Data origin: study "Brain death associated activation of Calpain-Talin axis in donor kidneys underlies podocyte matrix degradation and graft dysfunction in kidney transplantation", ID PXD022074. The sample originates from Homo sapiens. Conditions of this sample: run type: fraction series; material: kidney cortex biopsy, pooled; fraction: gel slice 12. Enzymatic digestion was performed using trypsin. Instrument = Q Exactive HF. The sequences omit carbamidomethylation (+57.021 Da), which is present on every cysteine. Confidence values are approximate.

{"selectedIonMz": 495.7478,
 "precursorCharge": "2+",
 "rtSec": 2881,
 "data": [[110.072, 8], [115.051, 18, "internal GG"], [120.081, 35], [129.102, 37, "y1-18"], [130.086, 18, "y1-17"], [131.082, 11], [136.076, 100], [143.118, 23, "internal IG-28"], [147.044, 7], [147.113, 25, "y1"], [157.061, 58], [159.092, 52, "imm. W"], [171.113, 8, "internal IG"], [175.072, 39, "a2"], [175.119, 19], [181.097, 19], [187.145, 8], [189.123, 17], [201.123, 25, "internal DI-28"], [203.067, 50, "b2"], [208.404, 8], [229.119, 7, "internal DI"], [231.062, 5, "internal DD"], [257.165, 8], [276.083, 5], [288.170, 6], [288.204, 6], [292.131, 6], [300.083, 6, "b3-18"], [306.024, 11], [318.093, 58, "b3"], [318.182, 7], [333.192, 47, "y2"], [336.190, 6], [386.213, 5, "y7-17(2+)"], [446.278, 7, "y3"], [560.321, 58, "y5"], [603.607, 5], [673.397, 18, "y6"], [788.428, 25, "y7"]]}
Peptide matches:
#1 SDDIGGLWK | 99%
Elemental formula: C44H67N11O15
Calculated monoisotopic mass: 989.4818 Da
Precursor error: -0.8 ppm
Matched intensity: 60%
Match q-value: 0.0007
From protein: Dimethylaniline monooxygenase [N-oxide-forming] 4 (FMO4, P31512)
Position in protein: 34-42
Protein's organism: Homo sapiens
Residues whose order the peaks leave open: S1-D2